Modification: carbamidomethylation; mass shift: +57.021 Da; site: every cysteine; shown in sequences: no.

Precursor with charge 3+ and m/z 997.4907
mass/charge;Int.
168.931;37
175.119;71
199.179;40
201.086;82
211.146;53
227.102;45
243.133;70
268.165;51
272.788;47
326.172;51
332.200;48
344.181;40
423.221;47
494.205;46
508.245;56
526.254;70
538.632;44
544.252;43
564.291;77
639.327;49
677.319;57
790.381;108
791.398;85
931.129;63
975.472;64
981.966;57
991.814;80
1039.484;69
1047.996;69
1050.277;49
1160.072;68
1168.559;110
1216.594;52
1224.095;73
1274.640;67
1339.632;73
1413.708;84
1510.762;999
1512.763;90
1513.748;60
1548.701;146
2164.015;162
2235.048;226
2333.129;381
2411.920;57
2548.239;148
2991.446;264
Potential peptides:
1. EAIETIVAAMSNLVPPVELANPENQFR, carrying a calcium ion in place of two protons (+37.947 Da) at an undetermined site [0.40]
Precursor neutral mass: 2989.450 Da
Identified fragments: y1 at 175.119, b2 at 201.086, internal IET-H2O at 326.172, internal IET at 344.181, b5-H2O at 526.254, b5 at 544.252, y4 at 564.291, b6-H2O at 639.327, y6 at 790.381, y8 at 975.472, precursor-NH3+++ at 991.814, y22++ at 1224.095, y23++ at 1274.640, y13 at 1548.701, y19 at 2164.015, y20 at 2235.048, y23 at 2548.239

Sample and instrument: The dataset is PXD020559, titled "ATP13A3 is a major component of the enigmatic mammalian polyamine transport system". The sample material stems from Cricetulus griseus. The study asks why mutant Chinese hamster ovary cells (CHO-MG) take up less polyamine and resist the polyamine synthesis inhibitor MGBG. Label-free membrane proteomics compared four biological replicates each of wild-type CHO and CHO-MG cells, alongside genome sequencing and knockdown or complementation of ATP13A3. Experimental condition: strain: CHO cells; material: cells; extract: membrane fraction. Enzyme: trypsin. For these measurements the instrument was Q Exactive HF. The peak lists were processed by MaxQuant, which moves fragments of known charge to their 1+ m/z.